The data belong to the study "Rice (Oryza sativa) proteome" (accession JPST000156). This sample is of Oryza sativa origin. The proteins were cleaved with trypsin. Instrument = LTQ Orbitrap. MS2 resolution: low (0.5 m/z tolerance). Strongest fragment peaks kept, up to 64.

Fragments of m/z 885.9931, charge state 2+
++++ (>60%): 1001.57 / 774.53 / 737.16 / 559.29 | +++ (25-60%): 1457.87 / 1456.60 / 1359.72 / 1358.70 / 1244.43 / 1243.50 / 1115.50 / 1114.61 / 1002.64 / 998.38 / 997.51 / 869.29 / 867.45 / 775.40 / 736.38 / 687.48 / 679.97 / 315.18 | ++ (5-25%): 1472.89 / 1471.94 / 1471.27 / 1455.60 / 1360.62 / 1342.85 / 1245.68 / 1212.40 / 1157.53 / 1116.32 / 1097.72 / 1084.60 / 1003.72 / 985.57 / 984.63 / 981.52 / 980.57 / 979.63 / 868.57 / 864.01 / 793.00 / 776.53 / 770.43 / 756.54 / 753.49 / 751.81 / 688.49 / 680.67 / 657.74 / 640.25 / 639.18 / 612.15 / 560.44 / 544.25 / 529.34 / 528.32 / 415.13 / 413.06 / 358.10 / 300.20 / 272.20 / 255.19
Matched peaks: 315.18 (y3 +PAK), 559.29 (y5 +PF), 687.48 (y6 +K), 774.53 (y7 +S), 1001.57 (y9 +NI), 1114.61 (y10 +I), 1243.50 (y11 +E), 1358.70 (y12 +D), 679.97 (y12++), 736.38 (y13++ +I), 793.00 (y14++ +L), 300.20 (b2 +WL), 528.32 (b4 +ID), 770.43 (b6 +EI), 997.51 (b8 +NI), 1084.60 (b9 +S), 867.45 (b7-NH3), 980.57 (b8-NH3), 272.20 (a2), 560.44 (y5 isotope), 688.49 (y6 isotope), 775.40 (y7 isotope), 868.57 (b7-NH3 isotope), 1002.64 (y9 isotope), 1244.43 (y11 isotope), 1359.72 (y12 isotope)
Putative peptide: WLIDEINISKPFPAK [0.99]
PTMs: none
Elemental formula: C85H131N19O22
Calculated mass: 1769.9716 Da
Share of listed intensity explained: 60%
Bond coverage: 10 of 14
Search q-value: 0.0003
Neutral mass: 1769.972 Da